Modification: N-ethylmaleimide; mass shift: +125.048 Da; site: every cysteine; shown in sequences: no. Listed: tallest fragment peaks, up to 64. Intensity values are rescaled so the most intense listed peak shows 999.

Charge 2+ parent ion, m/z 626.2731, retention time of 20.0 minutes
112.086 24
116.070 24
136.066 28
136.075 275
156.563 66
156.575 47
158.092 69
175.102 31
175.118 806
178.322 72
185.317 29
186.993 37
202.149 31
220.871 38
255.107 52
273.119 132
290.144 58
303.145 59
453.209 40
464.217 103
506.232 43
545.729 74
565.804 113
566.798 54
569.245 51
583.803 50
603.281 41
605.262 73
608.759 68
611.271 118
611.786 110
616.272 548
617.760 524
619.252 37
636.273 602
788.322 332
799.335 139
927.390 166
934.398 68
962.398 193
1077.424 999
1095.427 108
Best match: SGYRGDYYDR (firm)
Modified residues: none | Chemical formula: C54H74N16O19 | Precursor mass error: +0.0 ppm | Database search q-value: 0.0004 | Precursor neutral mass: 1250.532 Da | Order not shown by the fragments: S1-R4, G5-D6
What each peak is:
112.09: R-NH3 immonium
136.08: Y immonium
158.09: y1-NH3
175.12: y1
273.12: y2-NH3
290.14: y2
453.21: y3
545.73: y8-NH3++
616.27: y4
617.76: parent-NH3++
619.25: b6-NH3
636.27: b6
788.32: y6
799.34: b7
927.39: y7-NH3
934.40: a8
962.40: b8
1077.42: b9

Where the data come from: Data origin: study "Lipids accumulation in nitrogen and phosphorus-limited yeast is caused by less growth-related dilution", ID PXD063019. The study's record names Yarrowia lipolytica and Rhodotorula toruloides. Sample details: strain: IFO0880; material: cells; method: label-free data-dependent acquisition, Orbitrap Fusion Lumos. Enzymatic digestion was performed using trypsin. Fragmented using HCD.